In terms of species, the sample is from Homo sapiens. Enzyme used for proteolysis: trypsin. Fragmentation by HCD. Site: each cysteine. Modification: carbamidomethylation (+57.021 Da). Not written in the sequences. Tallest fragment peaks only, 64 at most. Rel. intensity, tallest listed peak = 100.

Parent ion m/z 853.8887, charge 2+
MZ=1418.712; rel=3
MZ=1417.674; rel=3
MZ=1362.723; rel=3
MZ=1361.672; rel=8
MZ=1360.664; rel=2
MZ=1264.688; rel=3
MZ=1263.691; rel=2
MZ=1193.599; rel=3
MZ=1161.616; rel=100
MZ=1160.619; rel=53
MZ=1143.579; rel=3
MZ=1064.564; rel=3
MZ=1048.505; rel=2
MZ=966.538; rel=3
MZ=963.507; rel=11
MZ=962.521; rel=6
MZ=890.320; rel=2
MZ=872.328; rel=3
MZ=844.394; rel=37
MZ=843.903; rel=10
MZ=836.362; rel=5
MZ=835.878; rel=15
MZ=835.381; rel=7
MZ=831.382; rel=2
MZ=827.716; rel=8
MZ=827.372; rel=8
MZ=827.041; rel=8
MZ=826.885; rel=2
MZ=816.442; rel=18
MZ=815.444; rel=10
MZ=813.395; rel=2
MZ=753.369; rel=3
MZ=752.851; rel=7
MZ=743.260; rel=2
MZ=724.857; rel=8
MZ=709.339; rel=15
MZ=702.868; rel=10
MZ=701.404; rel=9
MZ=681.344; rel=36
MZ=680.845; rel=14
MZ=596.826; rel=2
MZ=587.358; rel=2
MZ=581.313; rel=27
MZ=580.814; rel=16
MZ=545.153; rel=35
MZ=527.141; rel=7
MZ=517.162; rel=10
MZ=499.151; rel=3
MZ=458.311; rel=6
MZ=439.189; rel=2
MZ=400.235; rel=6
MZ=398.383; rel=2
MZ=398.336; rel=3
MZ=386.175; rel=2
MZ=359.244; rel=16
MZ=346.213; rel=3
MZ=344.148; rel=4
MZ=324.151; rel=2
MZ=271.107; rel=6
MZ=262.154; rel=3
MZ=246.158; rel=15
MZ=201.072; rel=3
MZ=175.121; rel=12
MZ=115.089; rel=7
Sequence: GGSSPCPTFN(+0.98)NEVLAR [85%]
Modified residues: deamidation on N10 | Chemical formula: C71H111N21O26S | Calculated monoisotopic mass: 1705.7730 Da | Precursor error: -5.9 ppm | Matched intensity: 36% | Taxon: Homo sapiens | Precursor neutral mass: 1705.763 Da | Stretches of unproven order: G1-S3, S4-P5
What each peak is:
y1: 175.121
y2: 246.158
b4-18: 271.107
y3: 359.244
b5: 386.175
y4: 458.311
y10^2: 581.313
y5: 587.358
y6: 701.404
y13^2: 753.369
y7: 816.442
y8: 963.507
y9: 1064.564
y10-18: 1143.579
y10: 1161.616